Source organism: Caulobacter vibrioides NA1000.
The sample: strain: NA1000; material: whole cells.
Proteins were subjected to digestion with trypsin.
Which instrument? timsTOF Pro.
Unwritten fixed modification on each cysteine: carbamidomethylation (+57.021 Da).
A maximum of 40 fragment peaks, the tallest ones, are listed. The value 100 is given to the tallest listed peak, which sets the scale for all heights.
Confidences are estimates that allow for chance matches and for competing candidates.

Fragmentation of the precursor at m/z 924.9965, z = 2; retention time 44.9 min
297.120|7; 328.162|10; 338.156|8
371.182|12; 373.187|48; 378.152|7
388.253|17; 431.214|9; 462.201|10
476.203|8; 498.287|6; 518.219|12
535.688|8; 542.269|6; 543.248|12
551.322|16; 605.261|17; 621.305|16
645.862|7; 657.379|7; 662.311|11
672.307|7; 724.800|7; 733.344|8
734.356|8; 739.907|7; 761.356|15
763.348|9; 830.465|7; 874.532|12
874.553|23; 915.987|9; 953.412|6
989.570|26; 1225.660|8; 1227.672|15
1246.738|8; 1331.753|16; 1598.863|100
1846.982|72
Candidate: DALAM[Oxidation]SGVVDPLIAYAVK
ID confidence: 90%
Alternatives: none in contention
Modified residues: oxidation on M5
Elemental formula: C83H137N19O26S
Error: +4.4 ppm
Bonds covered: 7 of 17
Protein: Diaminopimelate decarboxylase (lysA, A0A0H3C9G7)
Residues: 46-63
Taxon: Caulobacter vibrioides
Observed mass: 1847.978 Da
Order not shown by the fragments: D1-A4, G7-V8, P11-I13, A14-K18
Peak assignments: 518.22 -> b5, 551.32 -> y5, 605.26 -> b6, 657.38 -> y13-H2O++, 739.91 -> y14++, 761.36 -> b8, 874.53 -> y8, 915.99 -> parent-H2O++, 989.57 -> y9, 1331.75 -> y13